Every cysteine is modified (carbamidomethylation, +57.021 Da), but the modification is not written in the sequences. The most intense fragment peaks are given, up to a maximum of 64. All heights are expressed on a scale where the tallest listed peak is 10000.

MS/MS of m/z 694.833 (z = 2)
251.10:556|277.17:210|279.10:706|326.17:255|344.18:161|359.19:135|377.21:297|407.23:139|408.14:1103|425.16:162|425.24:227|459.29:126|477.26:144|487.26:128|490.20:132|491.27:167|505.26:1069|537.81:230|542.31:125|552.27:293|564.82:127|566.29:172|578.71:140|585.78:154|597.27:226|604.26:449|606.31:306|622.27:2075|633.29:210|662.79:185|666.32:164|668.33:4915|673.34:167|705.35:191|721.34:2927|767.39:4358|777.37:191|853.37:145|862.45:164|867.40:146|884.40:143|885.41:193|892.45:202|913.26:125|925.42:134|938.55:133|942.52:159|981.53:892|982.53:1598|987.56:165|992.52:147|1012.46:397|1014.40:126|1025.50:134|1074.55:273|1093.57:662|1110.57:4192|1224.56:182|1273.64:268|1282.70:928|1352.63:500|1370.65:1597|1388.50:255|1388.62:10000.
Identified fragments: 377.21 (y3) | 505.26 (y4) | 668.33 (y5) | 767.39 (y6) | 981.53 (y7) | 491.27 (y7(2+)) | 1110.57 (y8) | 1273.64 (y9) | 279.10 (b2) | 408.14 (b3) | 622.27 (b4) | 721.34 (b5) | 884.40 (b6) | 1012.46 (b7) | 359.19 (y3-H2O) | 487.26 (y4-H2O) | 604.26 (b4-H2O) | 1224.56 (b9-H2O) | 251.10 (a2) | 606.31 (internal YEK[hydroxyisobutyryl]V)
Putative peptide: DYEK[hydroxyisobutyryl]VYQTEK (prob. 90%)
Calculated mass: 1387.6507 Da
Intensity explained: 54%
Backbone bonds with an ion: 7 of 9
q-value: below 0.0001
Protein: DnaJ homolog subfamily C member 7 (Dnajc7, Q9QYI3)
Residues the ladder does not order: T8-K10

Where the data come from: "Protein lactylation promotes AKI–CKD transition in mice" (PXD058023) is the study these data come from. Origin (species): Mus musculus. Recorded for this sample: material: kidney. The enzyme used for digestion was trypsin. Which instrument? timsTOF Pro. Fragment m/z values are singly charged equivalents where a charge could be assigned, and as recorded otherwise.